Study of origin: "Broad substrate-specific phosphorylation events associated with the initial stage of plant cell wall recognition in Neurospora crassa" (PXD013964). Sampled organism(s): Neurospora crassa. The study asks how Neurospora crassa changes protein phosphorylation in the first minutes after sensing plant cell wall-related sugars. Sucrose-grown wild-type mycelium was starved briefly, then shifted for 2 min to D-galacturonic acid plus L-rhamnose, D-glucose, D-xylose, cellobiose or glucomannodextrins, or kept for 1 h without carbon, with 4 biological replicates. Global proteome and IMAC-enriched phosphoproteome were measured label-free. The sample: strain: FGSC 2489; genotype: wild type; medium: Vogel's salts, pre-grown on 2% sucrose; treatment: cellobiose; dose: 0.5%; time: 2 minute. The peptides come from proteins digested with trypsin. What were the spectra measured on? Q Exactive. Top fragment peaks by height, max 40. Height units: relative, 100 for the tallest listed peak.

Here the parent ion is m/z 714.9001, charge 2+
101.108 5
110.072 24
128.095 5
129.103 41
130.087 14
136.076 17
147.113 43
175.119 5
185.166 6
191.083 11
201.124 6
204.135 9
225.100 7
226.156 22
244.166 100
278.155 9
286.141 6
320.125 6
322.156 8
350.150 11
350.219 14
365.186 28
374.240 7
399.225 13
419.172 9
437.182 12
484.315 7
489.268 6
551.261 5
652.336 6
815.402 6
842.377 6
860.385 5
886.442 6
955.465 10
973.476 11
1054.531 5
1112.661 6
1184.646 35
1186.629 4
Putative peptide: VIHSSQYASVIPK
Conf.: 0.99
PTMs: none | Formula: C65H105N17O19 | Error: +5.9 ppm | From protein: L-ornithine N(5)-monooxygenase (NCU07117, V5IKK3) | Species: Neurospora crassa
Assignments: 101.108 is imm(K) | 110.072 is imm(H) | 129.103 is y1-H2O+ | 130.087 is y1-NH3+ | 136.076 is imm(Y) | 147.113 is y1+ | 185.166 is a2+ | 225.100 is int(HS) | 226.156 is y2-H2O+ | 244.166 is y2+ | 350.219 is b3+ | 652.336 is b6+ | 815.402 is b7+ | 886.442 is b8+ | 955.465 is b9-H2O+ | 973.476 is b9+ | 1054.531 is b10-H2O+